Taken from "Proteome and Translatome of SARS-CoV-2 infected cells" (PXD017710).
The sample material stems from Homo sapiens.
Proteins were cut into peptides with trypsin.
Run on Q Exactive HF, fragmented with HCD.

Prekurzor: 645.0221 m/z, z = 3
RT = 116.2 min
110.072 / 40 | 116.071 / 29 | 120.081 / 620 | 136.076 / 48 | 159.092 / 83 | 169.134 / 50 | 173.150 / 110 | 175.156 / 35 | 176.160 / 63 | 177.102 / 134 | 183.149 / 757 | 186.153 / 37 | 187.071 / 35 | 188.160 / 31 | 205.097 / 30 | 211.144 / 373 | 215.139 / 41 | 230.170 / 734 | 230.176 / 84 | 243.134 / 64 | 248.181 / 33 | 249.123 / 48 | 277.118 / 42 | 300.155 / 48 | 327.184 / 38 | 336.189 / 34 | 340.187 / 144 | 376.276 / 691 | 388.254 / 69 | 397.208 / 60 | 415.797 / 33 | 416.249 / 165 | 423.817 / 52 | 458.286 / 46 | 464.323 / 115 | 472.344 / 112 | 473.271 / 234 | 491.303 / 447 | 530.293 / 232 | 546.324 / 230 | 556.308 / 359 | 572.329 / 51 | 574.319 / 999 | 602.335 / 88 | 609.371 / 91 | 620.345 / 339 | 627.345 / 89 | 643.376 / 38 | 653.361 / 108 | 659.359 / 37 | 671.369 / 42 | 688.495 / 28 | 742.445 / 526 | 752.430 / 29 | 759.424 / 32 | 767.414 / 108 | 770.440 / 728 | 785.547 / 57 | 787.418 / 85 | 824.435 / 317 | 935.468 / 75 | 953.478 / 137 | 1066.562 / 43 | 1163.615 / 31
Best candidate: [TMT6plex]-WGTPVPLEGFEDK[TMT6plex], 0.99
PTMs: a TMT 6/10/11-plex tag on the N-terminus and a TMT 6/10/11-plex tag on K13; Explained intensity: 84%; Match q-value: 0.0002; Residues the ladder does not order: none
Matched peaks: y1+ 376.276, y2+ 491.303, y3+ 620.345, y4+ 767.414, y5+ 824.435, y6+ 953.478, y7+ 1066.562, y8+ 1163.615, b1+ 416.249, b2+ 473.271, b3+ 574.319, b4+ 671.369, b5+ 770.440, y3-H2O+ 602.335, y6-H2O+ 935.468, b3-H2O+ 556.308, b4-H2O+ 653.361, b5-H2O+ 752.430, a1+ 388.254, a3+ 546.324, a4+ 643.376, a5+ 742.445, GF-CO internal 177.102, PL-CO internal 183.149, EG internal 187.071, GF internal 205.097, PL internal 211.144, LE-CO internal 215.139, LE internal 243.134, FE-CO internal 249.123, FE internal 277.118, LEG internal 300.155, PLE internal 340.187, PLEG internal 397.208, imm(F) 120.081, imm(W) 159.092, tag ion 230.170